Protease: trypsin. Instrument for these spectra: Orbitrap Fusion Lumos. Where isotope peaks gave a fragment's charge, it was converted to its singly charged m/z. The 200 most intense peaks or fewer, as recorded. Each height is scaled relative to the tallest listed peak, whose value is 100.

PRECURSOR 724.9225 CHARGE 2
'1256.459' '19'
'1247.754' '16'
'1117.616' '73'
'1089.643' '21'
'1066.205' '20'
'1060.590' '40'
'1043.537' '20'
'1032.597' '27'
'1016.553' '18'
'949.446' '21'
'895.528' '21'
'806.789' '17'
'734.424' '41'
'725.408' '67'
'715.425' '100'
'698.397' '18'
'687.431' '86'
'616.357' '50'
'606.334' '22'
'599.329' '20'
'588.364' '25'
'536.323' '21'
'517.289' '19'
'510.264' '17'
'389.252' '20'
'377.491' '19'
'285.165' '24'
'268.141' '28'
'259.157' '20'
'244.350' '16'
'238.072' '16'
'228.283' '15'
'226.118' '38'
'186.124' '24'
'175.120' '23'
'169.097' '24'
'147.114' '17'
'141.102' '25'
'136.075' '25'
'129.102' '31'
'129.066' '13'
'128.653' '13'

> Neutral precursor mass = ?
Neutral mass: 1447.830 Da; formula: (m/z − 1.00728) × 2.

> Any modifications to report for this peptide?
Yes, namely carbamidomethylation on K11.

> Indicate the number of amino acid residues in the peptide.
12 residues.

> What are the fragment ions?
147.114  y1
389.252  y3
536.323  y4
734.424  y6
517.289  b4
616.357  b5
715.425  b6
1060.590  b9
1117.616  b10
129.102  y1-H2O
599.329  b5-NH3
698.397  b6-NH3
895.528  b8-H2O
588.364  a5
687.431  a6
1032.597  a9

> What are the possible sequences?
RFVNVVPTFGK[Carbamidomethyl]K, 90%